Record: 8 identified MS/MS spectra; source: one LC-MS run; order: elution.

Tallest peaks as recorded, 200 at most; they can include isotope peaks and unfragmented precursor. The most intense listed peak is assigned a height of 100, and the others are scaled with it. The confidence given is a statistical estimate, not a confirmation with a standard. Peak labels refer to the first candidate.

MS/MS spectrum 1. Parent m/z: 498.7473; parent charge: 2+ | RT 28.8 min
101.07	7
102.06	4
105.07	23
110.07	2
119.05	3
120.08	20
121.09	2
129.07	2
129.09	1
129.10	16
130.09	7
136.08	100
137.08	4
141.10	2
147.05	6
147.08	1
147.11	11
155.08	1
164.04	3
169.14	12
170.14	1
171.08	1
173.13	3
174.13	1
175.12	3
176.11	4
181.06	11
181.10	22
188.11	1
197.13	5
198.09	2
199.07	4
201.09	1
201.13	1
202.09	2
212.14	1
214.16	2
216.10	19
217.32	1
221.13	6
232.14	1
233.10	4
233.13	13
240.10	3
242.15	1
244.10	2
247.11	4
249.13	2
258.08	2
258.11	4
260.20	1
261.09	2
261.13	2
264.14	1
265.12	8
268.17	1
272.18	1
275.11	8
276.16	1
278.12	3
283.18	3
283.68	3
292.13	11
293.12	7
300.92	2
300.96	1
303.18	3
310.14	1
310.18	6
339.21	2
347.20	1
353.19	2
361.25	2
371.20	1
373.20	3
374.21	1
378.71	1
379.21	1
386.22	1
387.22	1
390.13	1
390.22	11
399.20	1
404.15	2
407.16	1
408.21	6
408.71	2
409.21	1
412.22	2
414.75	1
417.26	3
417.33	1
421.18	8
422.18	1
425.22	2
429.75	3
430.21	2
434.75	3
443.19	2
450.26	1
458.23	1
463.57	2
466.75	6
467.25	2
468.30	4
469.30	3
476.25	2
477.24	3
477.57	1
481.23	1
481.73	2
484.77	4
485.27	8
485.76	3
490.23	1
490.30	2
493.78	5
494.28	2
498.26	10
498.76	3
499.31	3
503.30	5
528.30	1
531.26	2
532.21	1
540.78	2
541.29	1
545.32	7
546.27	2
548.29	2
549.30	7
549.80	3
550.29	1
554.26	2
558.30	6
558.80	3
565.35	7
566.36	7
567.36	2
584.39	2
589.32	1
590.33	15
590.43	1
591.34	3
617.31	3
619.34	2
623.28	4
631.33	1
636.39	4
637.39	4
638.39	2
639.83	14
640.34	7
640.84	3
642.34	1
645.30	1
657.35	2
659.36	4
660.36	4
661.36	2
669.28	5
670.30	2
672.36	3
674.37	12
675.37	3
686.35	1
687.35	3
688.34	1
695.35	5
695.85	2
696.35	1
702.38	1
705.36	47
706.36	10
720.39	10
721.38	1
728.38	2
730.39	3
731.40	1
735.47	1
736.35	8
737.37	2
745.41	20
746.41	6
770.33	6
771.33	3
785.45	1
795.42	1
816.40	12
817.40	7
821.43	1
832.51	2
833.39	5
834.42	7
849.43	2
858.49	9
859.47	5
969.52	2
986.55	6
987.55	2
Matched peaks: y1 (175.12) | y2 (232.14) | y3 (303.18) | y4 (390.22) | y5 (503.30) | y6 (590.33) | y7 (705.36) | y7^2+ (353.19) | b2 (292.13) | b3 (407.16) | y7-H2O (687.35) | y7-NH3 (688.34) | y8-NH3 (816.40) | y8-H2O^2+ (408.21) | b2-NH3 (275.11) | b3-NH3 (390.13) | a2 (264.14) | prec-NH3^2+ (490.23) | int. SAG-H2O (198.09) | int. SAG (216.10) | Imm-Q (101.07) | Imm-Y (136.08) | Imm-Y iso1 (137.08) | y8-H2O^2+ iso1 (408.71) | y6 iso1 (591.34) | y7 iso1 (706.36) | y8-NH3 iso1 (817.40)
What it could be: {"YQDSLSAGR": "secure, 99%"}
Apparently also in the isolation window: RSGETKPVAPPVPR [z=3] - y2 (272.18) | b4 (430.21) | y4 (468.30) | b5 (531.26) | y5 (565.35) | y6 (636.39) | b6 (659.36) | y7 (735.47) | y8 (832.51)

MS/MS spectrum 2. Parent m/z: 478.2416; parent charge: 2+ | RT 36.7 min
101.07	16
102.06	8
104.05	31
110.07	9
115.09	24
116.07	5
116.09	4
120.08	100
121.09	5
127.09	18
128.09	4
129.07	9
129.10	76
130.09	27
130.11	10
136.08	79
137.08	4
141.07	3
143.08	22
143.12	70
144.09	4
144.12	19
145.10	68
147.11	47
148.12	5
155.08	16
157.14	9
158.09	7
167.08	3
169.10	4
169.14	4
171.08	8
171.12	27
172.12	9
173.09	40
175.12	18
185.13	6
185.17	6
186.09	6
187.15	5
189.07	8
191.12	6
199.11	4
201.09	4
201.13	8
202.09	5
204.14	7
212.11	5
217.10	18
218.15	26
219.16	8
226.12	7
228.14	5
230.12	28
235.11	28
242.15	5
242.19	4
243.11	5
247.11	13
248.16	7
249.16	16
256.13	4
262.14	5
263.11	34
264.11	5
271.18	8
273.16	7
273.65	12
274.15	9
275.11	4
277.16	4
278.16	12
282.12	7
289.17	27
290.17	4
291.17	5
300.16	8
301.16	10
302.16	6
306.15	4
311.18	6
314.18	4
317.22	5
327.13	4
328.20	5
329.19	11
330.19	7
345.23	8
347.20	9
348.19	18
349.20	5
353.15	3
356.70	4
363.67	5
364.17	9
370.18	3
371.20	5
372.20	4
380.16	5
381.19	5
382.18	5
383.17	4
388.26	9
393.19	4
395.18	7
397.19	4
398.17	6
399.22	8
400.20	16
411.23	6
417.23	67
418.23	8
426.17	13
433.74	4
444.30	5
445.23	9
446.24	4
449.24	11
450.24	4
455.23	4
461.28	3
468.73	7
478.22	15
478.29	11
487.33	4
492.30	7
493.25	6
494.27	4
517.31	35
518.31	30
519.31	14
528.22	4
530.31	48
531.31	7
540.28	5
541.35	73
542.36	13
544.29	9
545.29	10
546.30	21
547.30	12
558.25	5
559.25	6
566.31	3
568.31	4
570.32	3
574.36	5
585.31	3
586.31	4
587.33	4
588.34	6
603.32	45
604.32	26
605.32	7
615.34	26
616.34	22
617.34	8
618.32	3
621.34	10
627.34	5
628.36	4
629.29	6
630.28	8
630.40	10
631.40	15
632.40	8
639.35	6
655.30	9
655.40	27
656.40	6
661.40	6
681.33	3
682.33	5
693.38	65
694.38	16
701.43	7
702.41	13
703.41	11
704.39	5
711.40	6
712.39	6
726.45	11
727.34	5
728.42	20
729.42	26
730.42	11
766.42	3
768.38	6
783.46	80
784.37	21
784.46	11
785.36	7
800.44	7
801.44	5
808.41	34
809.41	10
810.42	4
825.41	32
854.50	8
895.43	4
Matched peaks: y1 (175.12) | y3 (289.17) | y4 (417.23) | y5 (530.31) | y6 (693.38) | y6^2+ (347.20) | y7 (808.41) | b2 (263.11) | b3 (426.17) | y1-NH3 (158.09) | y4-NH3 (400.20) | a2 (235.11) | a3 (398.17) | int. QGG (243.11) | Imm-Q (101.07) | Imm-F (120.08) | Imm-Y (136.08) | Imm-F iso1 (121.09) | Imm-Y iso1 (137.08) | b2 iso1 (264.11) | y3 iso1 (290.17) | y4 iso1 (418.23) | y5 iso1 (531.31) | y6 iso1 (694.38) | y7 iso1 (809.41)
What it could be: {"FDYIQGGR": "secure, 99%"}

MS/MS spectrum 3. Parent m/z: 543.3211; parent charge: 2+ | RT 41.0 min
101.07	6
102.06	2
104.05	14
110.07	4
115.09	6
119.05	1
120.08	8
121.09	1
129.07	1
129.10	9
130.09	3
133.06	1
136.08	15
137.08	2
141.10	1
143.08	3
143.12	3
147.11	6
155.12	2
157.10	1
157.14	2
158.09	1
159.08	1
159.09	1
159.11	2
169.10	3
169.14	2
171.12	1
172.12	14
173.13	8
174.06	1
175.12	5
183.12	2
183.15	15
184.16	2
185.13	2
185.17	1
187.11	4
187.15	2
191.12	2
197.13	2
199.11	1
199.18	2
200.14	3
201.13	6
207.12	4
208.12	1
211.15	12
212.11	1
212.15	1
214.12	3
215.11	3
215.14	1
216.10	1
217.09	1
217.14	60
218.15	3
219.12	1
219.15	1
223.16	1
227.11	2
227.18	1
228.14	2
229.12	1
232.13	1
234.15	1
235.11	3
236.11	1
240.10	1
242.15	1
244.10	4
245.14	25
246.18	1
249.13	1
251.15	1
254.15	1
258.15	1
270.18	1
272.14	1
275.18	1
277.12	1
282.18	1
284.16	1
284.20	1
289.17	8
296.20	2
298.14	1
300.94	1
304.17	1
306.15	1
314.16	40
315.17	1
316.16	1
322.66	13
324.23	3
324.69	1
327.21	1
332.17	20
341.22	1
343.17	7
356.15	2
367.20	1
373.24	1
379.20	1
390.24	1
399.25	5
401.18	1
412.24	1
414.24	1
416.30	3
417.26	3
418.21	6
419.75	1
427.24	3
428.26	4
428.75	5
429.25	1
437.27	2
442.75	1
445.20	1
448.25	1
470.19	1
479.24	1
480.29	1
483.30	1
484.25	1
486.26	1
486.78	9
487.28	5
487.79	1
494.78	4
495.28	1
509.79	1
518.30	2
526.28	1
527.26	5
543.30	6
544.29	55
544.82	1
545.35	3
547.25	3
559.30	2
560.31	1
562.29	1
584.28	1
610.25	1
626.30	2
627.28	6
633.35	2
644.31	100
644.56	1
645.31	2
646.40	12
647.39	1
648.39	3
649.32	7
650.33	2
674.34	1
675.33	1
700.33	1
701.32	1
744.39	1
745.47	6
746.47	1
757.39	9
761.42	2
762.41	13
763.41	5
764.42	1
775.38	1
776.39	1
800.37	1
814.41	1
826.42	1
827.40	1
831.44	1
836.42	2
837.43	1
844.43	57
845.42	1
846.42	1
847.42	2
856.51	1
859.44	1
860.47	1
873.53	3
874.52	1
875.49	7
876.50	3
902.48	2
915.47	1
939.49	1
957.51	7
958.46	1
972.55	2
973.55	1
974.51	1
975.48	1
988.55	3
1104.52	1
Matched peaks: y1 (147.11) | y2 (218.15) | y4 (448.25) | y5 (562.29) | y6 (649.32) | y7 (762.41) | y8 (875.49) | y9 (972.55) | y9^2+ (486.78) | b2 (211.15) | b3 (324.23) | y1-H2O (129.10) | y1-NH3 (130.09) | y2-H2O (200.14) | y2-NH3 (201.13) | y6-H2O^2+ (316.16) | y7-H2O (744.39) | a2 (183.15) | Imm-E (102.06) | a2 iso1 (184.16) | b2 iso1 (212.15) | y9^2+ iso1 (487.28) | y9^2+ iso2 (487.79) | y6 iso1 (650.33) | y7 iso1 (763.41) | y7 iso2 (764.42) | y8 iso1 (876.50) | y9 iso1 (973.55)
What it could be: {"LPIISNTEAK": "probable, 90%"}
Apparently also in the isolation window: AAYAFEQATDFHQK [z=3] - b2 (143.08) | y2 (275.18) | b3 (306.15) | y3 (412.24) | y4 (559.30) | y5 (674.34) | y6 (775.38) | y7 (846.42)

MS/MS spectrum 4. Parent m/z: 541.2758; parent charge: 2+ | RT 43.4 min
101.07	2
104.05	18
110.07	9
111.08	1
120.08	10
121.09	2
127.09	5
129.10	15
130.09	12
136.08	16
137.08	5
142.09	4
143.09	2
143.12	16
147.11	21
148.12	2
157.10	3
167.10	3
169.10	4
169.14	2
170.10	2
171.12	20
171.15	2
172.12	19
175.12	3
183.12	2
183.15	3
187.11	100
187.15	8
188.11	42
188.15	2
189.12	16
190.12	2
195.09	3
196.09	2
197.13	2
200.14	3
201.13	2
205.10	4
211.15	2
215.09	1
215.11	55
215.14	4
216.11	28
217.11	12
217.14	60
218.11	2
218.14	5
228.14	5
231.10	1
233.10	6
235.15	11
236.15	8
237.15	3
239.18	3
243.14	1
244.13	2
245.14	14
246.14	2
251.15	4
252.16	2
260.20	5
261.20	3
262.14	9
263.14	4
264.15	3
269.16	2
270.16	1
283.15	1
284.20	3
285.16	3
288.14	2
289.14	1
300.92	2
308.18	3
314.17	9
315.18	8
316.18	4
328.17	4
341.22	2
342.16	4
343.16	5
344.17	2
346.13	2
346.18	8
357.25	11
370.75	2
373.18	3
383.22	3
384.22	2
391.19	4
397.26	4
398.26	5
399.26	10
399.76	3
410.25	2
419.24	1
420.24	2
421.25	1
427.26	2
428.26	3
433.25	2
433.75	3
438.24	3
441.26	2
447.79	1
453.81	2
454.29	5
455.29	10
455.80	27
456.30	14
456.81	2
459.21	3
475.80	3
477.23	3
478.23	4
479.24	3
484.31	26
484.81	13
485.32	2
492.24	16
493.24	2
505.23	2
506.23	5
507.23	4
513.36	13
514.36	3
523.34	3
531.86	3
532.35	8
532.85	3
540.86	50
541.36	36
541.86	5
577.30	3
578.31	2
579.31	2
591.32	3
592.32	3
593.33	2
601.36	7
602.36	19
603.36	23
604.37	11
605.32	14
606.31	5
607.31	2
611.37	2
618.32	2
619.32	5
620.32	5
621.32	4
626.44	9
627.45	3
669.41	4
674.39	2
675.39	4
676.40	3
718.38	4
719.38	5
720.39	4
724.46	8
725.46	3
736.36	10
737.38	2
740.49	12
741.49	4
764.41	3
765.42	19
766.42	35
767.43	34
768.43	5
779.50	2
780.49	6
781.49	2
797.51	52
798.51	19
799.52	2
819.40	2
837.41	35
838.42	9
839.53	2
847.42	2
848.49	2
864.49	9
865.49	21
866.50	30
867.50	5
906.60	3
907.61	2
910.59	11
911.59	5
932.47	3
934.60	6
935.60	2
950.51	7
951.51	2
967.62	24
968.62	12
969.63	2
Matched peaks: y1 (147.11) | y2 (262.14) | y3 (391.19) | y4 (492.24) | y5 (605.32) | y6 (736.36) | y7 (837.41) | b2 (245.14) | b3 (346.18) | b4 (477.23) | y1-H2O (129.10) | y1-NH3 (130.09) | y2-H2O (244.13) | y3-H2O (373.18) | y7-H2O (819.40) | b3-H2O (328.17) | a2 (217.14) | int. TED (346.13) | Imm-M (104.05) | y1 iso1 (148.12) | a2 iso1 (218.14) | b2 iso1 (246.14) | y4 iso1 (493.24) | y7 iso1 (838.42)
What it could be: {"MLTMITEDK": "secure, 99%"}
Apparently also in the isolation window: LGLGNIRPLK [z=2] - b2 (171.12) | y2 (260.20) | b3 (284.20) | b4 (341.22) | y3 (357.25) | y4 (513.36) | y5 (626.44) | b7 (724.46) | y6 (740.49) | y7 (797.51) | y8 (910.59) | y9 (967.62)

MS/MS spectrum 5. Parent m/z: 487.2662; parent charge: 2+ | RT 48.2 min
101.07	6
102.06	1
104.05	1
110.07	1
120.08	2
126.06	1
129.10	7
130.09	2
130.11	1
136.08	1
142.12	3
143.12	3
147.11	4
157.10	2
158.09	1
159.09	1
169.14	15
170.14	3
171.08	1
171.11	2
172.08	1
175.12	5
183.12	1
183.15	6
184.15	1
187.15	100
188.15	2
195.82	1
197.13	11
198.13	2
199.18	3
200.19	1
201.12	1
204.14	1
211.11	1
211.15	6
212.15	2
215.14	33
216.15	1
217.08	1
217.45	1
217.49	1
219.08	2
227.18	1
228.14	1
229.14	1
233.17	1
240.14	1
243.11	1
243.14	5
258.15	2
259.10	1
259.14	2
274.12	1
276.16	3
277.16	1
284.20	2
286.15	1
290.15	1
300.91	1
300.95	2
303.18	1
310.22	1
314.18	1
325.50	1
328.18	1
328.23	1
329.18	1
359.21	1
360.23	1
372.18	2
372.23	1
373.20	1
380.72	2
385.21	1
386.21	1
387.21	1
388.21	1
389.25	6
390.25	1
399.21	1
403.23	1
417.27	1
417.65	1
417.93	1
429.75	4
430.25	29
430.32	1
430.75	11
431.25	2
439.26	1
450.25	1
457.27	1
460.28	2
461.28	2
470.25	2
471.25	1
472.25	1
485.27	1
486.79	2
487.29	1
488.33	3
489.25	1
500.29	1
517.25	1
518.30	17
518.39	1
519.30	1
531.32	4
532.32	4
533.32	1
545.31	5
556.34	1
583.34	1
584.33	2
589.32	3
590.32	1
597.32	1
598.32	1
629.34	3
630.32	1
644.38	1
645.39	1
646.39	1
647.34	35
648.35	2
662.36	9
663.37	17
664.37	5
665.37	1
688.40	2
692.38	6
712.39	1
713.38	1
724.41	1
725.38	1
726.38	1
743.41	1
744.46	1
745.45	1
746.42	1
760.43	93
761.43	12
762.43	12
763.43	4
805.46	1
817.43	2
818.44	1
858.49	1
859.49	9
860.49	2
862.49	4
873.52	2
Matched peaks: y1 (175.12) | y2 (290.15) | y3 (403.23) | y4 (589.32) | y6 (817.43) | b2 (157.10) | b3 (286.15) | b4 (385.21) | y1-NH3 (158.09) | y3-NH3 (386.21) | a2 (129.10) | a3 (258.15) | Imm-E (102.06) | Imm-W (159.09) | a2 iso1 (130.11) | y4 iso1 (590.32) | y6 iso1 (818.44)
What it could be: {"GVEVWLDR": "probable, 90%"}
Apparently also in the isolation window: LPVMAALEK [z=2] - y1 (147.11) | b2 (211.15) | b3 (310.22) | y4 (460.28) | y5 (531.32) | b6 (583.34) | y6 (662.36) | y7 (761.43) | y8 (858.49)

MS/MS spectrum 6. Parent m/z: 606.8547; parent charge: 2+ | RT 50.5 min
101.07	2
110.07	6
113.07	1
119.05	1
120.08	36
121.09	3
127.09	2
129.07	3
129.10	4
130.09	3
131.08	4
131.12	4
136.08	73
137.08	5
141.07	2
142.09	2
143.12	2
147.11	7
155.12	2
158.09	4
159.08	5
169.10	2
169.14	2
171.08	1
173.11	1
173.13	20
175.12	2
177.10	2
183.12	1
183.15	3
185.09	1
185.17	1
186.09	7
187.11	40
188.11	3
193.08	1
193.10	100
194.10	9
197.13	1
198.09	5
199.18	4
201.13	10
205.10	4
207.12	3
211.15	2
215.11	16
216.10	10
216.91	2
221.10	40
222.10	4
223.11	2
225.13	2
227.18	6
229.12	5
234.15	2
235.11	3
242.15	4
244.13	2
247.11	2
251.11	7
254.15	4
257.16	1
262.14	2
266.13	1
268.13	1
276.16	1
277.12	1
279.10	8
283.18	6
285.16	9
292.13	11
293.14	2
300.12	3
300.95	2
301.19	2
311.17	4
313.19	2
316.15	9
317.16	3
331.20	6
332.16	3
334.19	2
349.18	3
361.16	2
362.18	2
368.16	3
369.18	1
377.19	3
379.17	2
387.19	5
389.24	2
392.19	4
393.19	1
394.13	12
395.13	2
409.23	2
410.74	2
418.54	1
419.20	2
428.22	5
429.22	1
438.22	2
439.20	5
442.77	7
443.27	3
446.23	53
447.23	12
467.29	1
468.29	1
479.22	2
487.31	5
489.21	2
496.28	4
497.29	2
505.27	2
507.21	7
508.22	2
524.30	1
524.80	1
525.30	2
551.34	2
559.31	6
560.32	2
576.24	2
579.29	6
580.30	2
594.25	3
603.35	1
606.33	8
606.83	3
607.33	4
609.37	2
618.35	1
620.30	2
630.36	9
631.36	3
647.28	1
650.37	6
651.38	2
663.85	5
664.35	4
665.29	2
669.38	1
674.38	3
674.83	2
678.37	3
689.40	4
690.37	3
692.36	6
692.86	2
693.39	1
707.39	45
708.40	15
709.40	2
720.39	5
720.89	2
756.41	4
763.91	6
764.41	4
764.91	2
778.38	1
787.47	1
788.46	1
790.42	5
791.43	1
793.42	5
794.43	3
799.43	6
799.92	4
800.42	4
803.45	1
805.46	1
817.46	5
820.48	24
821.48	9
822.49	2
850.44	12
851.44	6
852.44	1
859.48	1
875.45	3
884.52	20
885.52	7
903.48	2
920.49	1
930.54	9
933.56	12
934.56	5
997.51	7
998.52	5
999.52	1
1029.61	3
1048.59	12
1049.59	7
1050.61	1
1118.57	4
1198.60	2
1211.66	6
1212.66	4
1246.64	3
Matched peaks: y1 (147.11) | y2 (276.16) | y3 (389.24) | y6 (674.38) | y7 (787.47) | y8 (884.52) | y8^2+ (442.77) | b2 (129.07) | b3 (216.10) | y1-H2O (129.10) | y1-NH3 (130.09) | b3-H2O (198.09) | b4-H2O (311.17) | a2 (101.07) | y8^2+ iso1 (443.27) | y8 iso1 (885.52)
What it could be: {"GASIPIDGIIEK": "probable, 90%"}
Apparently also in the isolation window: GYASLDYDLIGYRPSK [z=3] - b2 (221.10) | y2 (234.15) | b3 (292.13) | y3 (331.20) | b4 (379.17) | y4 (487.31) | y5 (650.37) | y6 (707.39) | y7 (820.48) | y8 (933.56) | y9 (1048.59) | y10 (1211.66)

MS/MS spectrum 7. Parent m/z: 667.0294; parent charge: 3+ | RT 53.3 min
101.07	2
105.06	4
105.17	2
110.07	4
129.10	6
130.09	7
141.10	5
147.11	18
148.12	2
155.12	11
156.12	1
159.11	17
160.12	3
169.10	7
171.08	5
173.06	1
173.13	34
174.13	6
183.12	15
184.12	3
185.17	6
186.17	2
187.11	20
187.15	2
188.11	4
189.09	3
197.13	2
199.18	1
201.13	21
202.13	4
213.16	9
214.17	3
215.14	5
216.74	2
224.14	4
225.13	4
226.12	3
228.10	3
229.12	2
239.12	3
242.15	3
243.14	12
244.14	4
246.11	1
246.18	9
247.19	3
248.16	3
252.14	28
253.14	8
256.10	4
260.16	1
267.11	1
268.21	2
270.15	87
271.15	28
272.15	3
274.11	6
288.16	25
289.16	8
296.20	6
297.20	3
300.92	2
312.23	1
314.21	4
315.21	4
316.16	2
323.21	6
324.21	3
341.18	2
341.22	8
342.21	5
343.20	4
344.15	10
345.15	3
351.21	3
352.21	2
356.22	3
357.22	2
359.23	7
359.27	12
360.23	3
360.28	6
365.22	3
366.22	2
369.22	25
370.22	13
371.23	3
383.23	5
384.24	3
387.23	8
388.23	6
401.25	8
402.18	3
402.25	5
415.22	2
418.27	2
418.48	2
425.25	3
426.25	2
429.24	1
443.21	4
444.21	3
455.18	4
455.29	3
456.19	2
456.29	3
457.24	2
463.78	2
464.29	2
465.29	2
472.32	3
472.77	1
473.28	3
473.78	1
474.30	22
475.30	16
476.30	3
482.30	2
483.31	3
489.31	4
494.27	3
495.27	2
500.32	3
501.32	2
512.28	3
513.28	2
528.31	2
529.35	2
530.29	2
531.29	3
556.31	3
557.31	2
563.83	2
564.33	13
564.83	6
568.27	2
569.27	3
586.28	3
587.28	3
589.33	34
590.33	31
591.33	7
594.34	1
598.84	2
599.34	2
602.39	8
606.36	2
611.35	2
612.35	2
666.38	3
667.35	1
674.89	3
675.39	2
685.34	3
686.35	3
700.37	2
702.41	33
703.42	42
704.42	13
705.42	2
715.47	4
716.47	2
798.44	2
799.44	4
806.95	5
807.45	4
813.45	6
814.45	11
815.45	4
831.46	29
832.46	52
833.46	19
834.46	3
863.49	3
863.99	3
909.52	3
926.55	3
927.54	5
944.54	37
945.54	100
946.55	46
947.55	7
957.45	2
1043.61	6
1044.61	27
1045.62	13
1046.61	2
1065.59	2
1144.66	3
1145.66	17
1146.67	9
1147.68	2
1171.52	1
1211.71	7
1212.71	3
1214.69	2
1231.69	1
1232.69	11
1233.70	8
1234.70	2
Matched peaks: y1 (147.11) | y2 (248.16) | y4 (418.27) | y5 (489.31) | y6 (602.39) | y7 (715.47) | y10^2+ (500.32) | y12 (1211.71) | y12^2+ (606.36) | y13^2+ (674.89) | y15^2+ (806.95) | y16^2+ (863.49) | b2 (173.06) | b3 (274.11) | b8^2+ (443.21) | b11 (1171.52) | y1-H2O (129.10) | y1-NH3 (130.09) | y4-NH3 (401.25) | y4-NH3^2+ (201.13) | y15-NH3^2+ (798.44) | b3-H2O (256.10) | a3 (246.11) | Imm-H (110.07) | y1 iso1 (148.12) | y4-NH3 iso1 (402.25) | y13^2+ iso1 (675.39) | y7 iso1 (716.47) | y15^2+ iso1 (807.45) | y16^2+ iso1 (863.99) | y12 iso1 (1212.71)
What it could be: {"DGTIYTHPDGNLILAGITK": "probable, 90%"}

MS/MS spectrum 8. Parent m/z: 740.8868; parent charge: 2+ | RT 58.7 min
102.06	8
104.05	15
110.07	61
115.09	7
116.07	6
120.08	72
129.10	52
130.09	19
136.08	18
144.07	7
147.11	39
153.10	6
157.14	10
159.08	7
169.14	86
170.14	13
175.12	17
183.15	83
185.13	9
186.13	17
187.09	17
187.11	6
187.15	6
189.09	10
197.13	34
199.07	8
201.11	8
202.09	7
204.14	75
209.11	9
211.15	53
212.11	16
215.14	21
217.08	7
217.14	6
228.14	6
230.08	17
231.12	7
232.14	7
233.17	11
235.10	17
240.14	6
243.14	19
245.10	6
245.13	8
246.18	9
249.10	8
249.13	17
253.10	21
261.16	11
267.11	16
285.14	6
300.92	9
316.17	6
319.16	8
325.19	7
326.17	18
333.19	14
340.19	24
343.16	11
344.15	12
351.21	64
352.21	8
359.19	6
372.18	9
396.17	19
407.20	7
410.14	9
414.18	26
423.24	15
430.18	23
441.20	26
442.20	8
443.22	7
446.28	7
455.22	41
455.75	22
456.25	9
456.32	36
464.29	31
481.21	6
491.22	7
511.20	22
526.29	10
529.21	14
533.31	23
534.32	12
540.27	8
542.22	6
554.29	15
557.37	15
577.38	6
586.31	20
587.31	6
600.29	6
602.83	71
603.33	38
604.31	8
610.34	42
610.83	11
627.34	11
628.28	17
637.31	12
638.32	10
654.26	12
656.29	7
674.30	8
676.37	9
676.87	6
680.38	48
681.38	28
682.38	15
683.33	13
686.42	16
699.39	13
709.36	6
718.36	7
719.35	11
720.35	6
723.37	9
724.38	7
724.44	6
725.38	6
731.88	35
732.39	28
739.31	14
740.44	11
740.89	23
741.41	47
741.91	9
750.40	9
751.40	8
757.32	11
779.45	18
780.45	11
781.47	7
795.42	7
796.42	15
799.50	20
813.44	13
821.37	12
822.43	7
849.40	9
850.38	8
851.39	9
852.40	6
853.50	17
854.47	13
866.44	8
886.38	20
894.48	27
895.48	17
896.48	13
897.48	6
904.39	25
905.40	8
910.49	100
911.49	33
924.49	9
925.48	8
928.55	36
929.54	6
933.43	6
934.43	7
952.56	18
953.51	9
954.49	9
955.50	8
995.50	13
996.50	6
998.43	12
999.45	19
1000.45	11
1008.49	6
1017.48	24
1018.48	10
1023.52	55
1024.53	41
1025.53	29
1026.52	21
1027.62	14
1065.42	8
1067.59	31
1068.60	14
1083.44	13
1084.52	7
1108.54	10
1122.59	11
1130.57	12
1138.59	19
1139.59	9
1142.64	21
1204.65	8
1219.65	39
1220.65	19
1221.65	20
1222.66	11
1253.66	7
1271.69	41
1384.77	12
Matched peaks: y1 (147.11) | y2 (204.14) | y3 (351.21) | y4 (464.29) | y5 (577.38) | y7 (853.50) | y8 (952.56) | y9 (1067.59) | y10 (1204.65) | y10^2+ (602.83) | y11^2+ (676.37) | b3 (414.18) | b4 (529.21) | b5 (628.28) | b6 (757.32) | b7 (904.39) | b8 (1017.48) | b9 (1130.57) | y1-H2O (129.10) | y1-NH3 (130.09) | y2-H2O (186.13) | y2-NH3 (187.11) | y4-H2O (446.28) | b3-H2O (396.17) | b4-H2O (511.20) | b7-H2O (886.38) | a1 (102.06) | a2 (249.13) | a5 (600.29) | prec-H2O^2+ (731.88) | prec^2+ (740.89) | int. DVE (344.15) | int. DVEF (491.22) | Imm-H (110.07) | Imm-F (120.08) | y3 iso1 (352.21) | y10^2+ iso1 (603.33) | y11^2+ iso1 (676.87) | prec-H2O^2+ iso1 (732.39) | b7 iso1 (905.40) | b8 iso1 (1018.48) | y9 iso1 (1068.60)
What it could be: {"EFHDVEFILFGK": "secure, 99%"}
Apparently also in the isolation window: EHYPFFM[+15.9949]DPMPNLYFTR [z=3] - y1 (175.12) | b2 (267.11) | y3 (423.24) | b3 (430.18) | y4 (586.31) | b5 (674.30) | y5 (699.39) | y6 (813.44) | b6 (821.37) | y7 (910.49) | b8 (1083.44) | y9 (1138.59)

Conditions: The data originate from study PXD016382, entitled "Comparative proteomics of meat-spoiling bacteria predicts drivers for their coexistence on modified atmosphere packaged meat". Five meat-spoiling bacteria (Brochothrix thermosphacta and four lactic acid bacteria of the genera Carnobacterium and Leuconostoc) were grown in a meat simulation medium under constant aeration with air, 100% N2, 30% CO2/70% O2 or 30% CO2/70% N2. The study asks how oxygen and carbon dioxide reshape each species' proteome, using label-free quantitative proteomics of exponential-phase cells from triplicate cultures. Sample conditions: material: bacterial cells; medium: meat simulation medium; time: exponential growth phase. Proteolysis was carried out with trypsin. Note that the data were acquired on Q Exactive HF-X with HCD fragmentation.